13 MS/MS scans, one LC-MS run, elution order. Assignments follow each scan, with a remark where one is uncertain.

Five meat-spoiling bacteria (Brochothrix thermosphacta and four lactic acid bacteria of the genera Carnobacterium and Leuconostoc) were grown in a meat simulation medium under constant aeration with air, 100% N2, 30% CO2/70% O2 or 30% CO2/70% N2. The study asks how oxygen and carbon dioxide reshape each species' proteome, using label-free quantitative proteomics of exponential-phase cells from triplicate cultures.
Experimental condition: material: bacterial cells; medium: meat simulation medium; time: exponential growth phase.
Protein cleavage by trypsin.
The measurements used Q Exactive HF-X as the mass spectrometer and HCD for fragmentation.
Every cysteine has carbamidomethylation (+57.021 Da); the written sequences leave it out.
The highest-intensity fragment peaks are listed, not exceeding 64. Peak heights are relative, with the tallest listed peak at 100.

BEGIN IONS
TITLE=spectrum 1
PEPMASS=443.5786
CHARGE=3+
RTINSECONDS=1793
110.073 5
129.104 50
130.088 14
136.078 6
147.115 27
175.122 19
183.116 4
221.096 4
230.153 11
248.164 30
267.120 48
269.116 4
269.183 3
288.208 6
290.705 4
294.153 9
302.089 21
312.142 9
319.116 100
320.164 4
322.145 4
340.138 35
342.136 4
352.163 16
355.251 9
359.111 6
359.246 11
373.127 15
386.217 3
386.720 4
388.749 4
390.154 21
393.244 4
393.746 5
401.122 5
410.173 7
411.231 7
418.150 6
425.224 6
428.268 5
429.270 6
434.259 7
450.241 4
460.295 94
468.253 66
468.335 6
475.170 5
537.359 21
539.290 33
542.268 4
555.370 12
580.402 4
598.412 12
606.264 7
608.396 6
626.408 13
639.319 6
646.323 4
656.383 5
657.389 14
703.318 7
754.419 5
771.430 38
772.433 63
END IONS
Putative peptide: no reliable match

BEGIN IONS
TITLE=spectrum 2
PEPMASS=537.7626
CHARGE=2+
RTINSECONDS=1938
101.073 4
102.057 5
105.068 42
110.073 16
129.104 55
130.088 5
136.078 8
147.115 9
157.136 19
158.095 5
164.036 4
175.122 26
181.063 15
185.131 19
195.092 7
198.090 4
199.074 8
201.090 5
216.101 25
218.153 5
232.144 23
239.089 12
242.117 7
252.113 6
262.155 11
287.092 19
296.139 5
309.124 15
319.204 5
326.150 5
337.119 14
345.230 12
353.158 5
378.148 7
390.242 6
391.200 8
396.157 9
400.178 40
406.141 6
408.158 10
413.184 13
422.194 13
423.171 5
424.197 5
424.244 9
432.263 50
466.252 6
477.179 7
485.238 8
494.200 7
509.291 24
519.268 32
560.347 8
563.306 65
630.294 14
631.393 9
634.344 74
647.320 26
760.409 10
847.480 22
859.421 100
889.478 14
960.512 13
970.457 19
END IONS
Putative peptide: SQN[-17.0265]GAAMSIGR (70%)
Annotation: 101.073 (immonium Q), 158.095 (y1-NH3), 175.122 (y1), 198.090 (b2-H2O), 199.074 (b2-NH3), 216.101 (b2), 232.144 (y2), 345.230 (y3), 423.171 (b5-H2O), 432.263 (y4), 485.238 (y10-H2O++), 563.306 (y5), 634.344 (y6), 859.421 (y9), 970.457 (y10-NH3)

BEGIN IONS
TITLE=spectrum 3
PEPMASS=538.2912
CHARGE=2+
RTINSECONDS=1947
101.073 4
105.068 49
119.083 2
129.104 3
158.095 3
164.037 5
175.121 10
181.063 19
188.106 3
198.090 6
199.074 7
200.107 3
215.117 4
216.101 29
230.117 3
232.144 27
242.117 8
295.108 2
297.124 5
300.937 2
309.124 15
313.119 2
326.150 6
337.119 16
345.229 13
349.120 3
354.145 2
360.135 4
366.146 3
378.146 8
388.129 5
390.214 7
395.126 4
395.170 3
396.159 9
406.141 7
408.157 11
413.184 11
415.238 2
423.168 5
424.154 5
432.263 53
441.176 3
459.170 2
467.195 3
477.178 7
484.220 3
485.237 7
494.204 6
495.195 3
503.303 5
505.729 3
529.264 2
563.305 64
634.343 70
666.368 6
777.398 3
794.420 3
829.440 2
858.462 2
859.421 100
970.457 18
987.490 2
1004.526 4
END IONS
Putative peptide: AQ[-17.0265]VQYIGTGR (20%) or AQVQ[-17.0265]YIGTGR (15%)
Positional isomers that this scan does not fully resolve.
Annotation under the best match: 101.073 (immonium Q), 158.095 (y1-NH3), 175.121 (y1), 215.117 (y2-NH3), 232.144 (y2), 390.214 (y4), 503.303 (y5), 666.368 (y6), 777.398 (y7-NH3), 794.420 (y7), 987.490 (y9-NH3), 1004.526 (y9)

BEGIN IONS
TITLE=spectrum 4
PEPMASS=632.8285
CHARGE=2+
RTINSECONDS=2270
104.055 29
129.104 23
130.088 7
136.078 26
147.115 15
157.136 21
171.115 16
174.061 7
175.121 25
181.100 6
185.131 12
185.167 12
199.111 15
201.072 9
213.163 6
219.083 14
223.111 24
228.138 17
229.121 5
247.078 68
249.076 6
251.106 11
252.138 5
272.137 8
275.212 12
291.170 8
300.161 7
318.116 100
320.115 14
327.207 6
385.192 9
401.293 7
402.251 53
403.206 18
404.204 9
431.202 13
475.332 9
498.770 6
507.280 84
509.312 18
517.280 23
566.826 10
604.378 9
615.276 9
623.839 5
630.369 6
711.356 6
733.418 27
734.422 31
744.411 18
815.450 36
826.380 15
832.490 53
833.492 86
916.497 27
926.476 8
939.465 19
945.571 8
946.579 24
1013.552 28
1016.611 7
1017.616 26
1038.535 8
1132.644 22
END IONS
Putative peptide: YSPTANNDLIR picked at isotope +1 (99%)
Modifications: none; Calculated mass: 1262.6255 Da
Annotation: 136.078 (immonium Y), 175.121 (y1), 223.111 (a2), 251.106 (b2), 401.293 (y3), 431.202 (b4-H2O), 498.770 (y9-NH3++), 507.280 (y9++), 630.369 (y5), 744.411 (y6), 815.450 (y7), 916.497 (y8), 1013.552 (y9)

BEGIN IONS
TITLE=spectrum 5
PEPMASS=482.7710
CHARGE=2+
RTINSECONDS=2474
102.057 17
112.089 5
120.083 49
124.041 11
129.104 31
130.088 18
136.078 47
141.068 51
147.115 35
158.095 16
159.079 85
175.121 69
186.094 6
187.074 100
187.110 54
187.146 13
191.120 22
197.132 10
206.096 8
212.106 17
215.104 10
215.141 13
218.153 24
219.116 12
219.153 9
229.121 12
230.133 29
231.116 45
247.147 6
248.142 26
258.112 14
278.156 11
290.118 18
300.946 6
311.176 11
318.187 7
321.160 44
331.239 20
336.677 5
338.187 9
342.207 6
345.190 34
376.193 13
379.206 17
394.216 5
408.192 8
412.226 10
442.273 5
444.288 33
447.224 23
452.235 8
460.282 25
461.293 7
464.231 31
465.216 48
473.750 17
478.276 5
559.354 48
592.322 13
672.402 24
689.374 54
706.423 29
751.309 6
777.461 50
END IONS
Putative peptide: GEAFVEIAK picked at isotope +1 (99%)
Modifications: none; Calculated mass: 962.5073 Da
Annotation: 102.057 (immonium E), 120.083 (immonium F), 129.104 (y1-H2O), 130.088 (y1-NH3), 147.115 (y1), 159.079 (a2), 187.074 (b2), 191.120 (AF-CO internal), 218.153 (y2), 219.116 (AF internal), 219.153 (FV-CO internal), 229.121 (VE internal), 247.147 (FV internal), 258.112 (b3), 318.187 (AFV internal), 331.239 (y3), 342.207 (VEI internal), 376.193 (FVE internal), 442.273 (y4-H2O), 460.282 (y4), 473.750 (p-NH3++), 559.354 (y5), 706.423 (y6), 777.461 (y7)

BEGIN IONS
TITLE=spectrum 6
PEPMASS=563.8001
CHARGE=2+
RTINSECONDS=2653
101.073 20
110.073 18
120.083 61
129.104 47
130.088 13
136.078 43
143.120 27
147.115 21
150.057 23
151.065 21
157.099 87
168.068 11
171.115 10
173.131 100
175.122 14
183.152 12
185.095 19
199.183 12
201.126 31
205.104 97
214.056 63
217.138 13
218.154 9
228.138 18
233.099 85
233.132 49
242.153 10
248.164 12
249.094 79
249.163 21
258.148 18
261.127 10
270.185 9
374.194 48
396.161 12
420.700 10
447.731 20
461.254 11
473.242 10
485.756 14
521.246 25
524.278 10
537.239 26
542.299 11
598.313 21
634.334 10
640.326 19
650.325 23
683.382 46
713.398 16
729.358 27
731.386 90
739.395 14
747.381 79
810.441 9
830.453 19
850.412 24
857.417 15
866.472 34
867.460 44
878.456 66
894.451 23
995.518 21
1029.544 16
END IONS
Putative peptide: PYGATIFETK (75%)
Annotation: 120.083 (immonium F), 129.104 (y1-H2O), 130.088 (y1-NH3), 136.078 (immonium Y), 147.115 (y1), 233.132 (a2), 248.164 (y2), 261.127 (b2), 524.278 (y4), 866.472 (y8), 1029.544 (y9)

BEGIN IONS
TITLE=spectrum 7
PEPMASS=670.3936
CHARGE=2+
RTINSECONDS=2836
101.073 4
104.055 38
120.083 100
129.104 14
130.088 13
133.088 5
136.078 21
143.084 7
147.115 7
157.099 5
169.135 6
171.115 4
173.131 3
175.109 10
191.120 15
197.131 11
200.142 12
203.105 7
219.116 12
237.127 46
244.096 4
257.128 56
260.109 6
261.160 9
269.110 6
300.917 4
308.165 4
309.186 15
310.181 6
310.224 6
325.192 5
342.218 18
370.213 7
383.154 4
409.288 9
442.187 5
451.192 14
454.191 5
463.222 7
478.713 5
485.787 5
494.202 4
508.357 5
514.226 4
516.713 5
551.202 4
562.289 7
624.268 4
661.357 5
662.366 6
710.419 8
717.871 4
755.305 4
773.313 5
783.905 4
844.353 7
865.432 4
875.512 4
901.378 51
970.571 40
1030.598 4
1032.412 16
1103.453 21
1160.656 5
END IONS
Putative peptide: AANIPVIVVSN[+0.9840]NK (85%) or AANIPVIVVSNN[+0.9840]K (10%)
Positional isomers that this scan does not fully resolve.
Modifications: deamidation on N11; Calculated mass: 1338.7507 Da; Precursor error: +16.4 ppm
Annotation under the best match: 129.104 (y1-H2O), 130.088 (y1-NH3), 143.084 (b2), 147.115 (y1), 257.128 (b3), 261.160 (y2), 325.192 (NIP internal), 342.218 (a4), 370.213 (b4), 409.288 (PVIV internal), 463.222 (y4), 485.787 (y9++), 508.357 (PVIVV internal), 562.289 (y5), 661.357 (y6), 970.571 (y9)

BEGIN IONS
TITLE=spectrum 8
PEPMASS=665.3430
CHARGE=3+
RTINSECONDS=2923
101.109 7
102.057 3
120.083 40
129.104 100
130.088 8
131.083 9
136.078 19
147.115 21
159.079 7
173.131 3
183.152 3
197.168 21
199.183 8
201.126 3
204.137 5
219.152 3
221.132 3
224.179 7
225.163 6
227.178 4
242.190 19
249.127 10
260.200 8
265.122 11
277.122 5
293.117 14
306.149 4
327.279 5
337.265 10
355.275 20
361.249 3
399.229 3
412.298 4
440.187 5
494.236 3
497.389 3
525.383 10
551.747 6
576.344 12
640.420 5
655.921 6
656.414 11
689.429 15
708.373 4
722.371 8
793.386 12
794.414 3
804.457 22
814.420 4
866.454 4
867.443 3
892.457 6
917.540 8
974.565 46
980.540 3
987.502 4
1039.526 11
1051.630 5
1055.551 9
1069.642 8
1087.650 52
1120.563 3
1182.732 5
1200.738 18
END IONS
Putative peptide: SAFTTASIDLGAHP[+15.9949]EYLGK (30%) or SAFTTASIDLGAH[+15.9949]PEYLGK (5%)
Positional isomers that this scan does not fully resolve.
Annotation under the best match: 101.109 (immonium K), 102.057 (immonium E), 120.083 (immonium F), 129.104 (y1-H2O), 130.088 (y1-NH3), 131.083 (a2), 136.078 (immonium Y), 147.115 (y1), 159.079 (b2), 204.137 (y2), 306.149 (b3), 708.373 (y13++), 794.414 (y15++), 987.502 (y9)

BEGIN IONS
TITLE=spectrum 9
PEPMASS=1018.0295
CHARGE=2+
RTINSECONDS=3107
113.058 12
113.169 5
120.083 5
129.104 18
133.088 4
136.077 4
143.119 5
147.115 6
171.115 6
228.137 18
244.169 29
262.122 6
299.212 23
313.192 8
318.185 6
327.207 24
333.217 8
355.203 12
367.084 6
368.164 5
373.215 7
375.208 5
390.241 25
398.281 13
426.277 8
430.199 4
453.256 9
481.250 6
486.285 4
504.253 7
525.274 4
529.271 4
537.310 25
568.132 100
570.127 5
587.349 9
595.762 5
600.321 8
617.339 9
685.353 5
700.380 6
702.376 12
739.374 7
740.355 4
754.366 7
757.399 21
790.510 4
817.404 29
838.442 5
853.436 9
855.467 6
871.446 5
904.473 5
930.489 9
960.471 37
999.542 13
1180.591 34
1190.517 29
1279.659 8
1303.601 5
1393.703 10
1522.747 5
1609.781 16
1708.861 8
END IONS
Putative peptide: GIGVVSENVYSIN[+0.9840]DTIEPK (99%)
Modifications: deamidation on N13; Calculated mass: 2034.0157 Da; Precursor error: +14.1 ppm; Species: Carnobacterium divergens
Annotation: 129.104 (y1-H2O), 136.077 (immonium Y), 143.119 (a2), 147.115 (y1), 171.115 (b2), 228.137 (b3), 244.169 (y2), 299.212 (a4), 327.207 (b4), 355.203 (y3-H2O), 373.215 (y3), 398.281 (a5), 426.277 (b5), 430.199 (VSEN internal), 587.349 (y5), 685.353 (y6-NH3), 702.376 (y6), 739.374 (b8-NH3), 817.404 (y7), 838.442 (b9-NH3), 855.467 (b9), 930.489 (y8), 1180.591 (y10), 1279.659 (y11), 1393.703 (y12), 1522.747 (y13), 1609.781 (y14), 1708.861 (y15)

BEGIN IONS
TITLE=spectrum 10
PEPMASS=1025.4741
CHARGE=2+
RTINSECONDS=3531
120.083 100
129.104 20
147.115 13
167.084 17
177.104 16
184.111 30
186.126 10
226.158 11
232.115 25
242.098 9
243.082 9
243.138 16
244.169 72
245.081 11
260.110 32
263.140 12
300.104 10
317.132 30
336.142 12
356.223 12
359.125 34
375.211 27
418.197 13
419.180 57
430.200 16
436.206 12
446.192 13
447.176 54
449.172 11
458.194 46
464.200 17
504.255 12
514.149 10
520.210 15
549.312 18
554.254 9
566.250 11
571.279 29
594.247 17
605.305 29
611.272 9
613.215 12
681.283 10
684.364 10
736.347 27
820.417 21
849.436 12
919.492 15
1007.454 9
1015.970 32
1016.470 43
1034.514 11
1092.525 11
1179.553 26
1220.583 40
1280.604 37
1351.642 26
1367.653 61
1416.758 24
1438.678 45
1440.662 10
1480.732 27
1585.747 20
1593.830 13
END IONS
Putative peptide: QMGFFSATSNEIMTEMPK picked at isotope +1 (99%)
Modifications: none; Calculated mass: 2047.9053 Da
Annotation: 120.083 (immonium F), 129.104 (y1-H2O), 147.115 (y1), 226.158 (y2-H2O), 232.115 (a2), 242.098 (b2-H2O), 243.082 (b2-NH3), 243.138 (EI internal), 244.169 (y2), 260.110 (b2), 300.104 (b3-NH3), 317.132 (b3), 336.142 (MGF internal), 375.211 (y3), 436.206 (a4), 446.192 (b4-H2O), 447.176 (b4-NH3), 464.200 (b4), 504.255 (y4), 594.247 (b5-NH3), 605.305 (y5), 611.272 (b5), 681.283 (b6-NH3), 736.347 (y6), 849.436 (y7), 1015.970 (p-H2O++), 1016.470 (p-NH3++), 1092.525 (y9), 1179.553 (y10), 1280.604 (y11), 1351.642 (y12), 1438.678 (y13), 1585.747 (y14)

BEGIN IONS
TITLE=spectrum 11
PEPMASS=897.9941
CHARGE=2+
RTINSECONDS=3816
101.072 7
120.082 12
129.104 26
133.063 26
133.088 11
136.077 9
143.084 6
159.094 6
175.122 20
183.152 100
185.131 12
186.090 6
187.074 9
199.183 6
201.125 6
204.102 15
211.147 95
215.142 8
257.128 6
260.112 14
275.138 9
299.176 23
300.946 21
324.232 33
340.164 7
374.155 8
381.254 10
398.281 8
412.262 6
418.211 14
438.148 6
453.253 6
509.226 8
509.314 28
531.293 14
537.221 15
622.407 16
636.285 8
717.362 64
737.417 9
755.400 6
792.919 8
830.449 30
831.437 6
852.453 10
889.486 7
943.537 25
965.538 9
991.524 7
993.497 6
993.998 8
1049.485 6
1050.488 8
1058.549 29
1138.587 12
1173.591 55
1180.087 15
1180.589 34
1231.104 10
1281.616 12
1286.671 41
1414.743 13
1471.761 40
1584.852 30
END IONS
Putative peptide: PILGQIDDLIGEINER (70%) or PIIGQIDDLIGEINER (30%)
I/L variants: identical fragment masses.
Annotation under the best match: 101.072 (immonium Q), 175.122 (y1), 183.152 (a2), 186.090 (GQ internal), 187.074 (GE internal), 211.147 (b2), 299.176 (LGQ internal), 324.232 (b3), 381.254 (b4), 412.262 (ILGQ internal), 418.211 (y3), 509.314 (b5), 531.293 (y4), 622.407 (b6), 717.362 (y6), 737.417 (b7), 792.919 (y14++), 830.449 (y7), 852.453 (b8), 889.486 (p-NH3++), 943.537 (y8), 965.538 (b9), 1058.549 (y9), 1173.591 (y10), 1286.671 (y11), 1414.743 (y12), 1471.761 (y13), 1584.852 (y14)

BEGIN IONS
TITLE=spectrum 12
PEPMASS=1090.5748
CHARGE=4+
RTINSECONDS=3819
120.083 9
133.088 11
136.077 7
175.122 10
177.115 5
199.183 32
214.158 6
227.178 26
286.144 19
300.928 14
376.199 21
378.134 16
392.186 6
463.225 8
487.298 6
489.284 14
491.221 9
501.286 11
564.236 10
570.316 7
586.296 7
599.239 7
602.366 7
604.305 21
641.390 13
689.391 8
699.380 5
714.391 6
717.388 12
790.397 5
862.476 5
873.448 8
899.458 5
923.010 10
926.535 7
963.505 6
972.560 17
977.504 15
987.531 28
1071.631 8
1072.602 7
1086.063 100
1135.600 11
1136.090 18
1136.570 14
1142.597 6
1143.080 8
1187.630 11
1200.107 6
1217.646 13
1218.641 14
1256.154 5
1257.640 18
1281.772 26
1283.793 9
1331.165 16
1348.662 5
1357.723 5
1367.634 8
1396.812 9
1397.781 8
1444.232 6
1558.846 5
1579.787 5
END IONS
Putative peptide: ELENLVPDYLERLLFDDIPYLEQAQIEHDNFAQVLR picked at isotope +1 (85%)
Modifications: none; Calculated mass: 4357.1907 Da; Species: Carnobacterium divergens
Annotation: 120.083 (immonium F), 136.077 (immonium Y), 175.122 (y1), 378.134 (FDD internal), 392.186 (DYL internal), 487.298 (IPYL internal), 491.221 (LFDD internal), 899.458 (y15++), 923.010 (b15++), 1086.063 (y18++), 1142.597 (y19++), 1143.080 (b19++), 1200.107 (y20++), 1257.640 (y21++), 1331.165 (y22++), 1444.232 (y24++)

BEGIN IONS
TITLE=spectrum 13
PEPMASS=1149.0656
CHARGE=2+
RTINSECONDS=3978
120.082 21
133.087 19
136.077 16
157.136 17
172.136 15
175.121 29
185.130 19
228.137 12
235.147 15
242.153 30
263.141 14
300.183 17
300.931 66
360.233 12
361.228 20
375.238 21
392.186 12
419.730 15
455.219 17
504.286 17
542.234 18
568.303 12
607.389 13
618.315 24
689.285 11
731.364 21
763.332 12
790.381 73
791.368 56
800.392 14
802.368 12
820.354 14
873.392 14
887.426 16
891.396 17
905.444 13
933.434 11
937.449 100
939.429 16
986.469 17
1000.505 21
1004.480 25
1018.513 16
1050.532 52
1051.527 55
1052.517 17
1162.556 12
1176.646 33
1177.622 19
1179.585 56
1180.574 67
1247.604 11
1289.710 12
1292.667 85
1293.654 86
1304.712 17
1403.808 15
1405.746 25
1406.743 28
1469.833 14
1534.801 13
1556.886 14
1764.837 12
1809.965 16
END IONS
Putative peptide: unidentified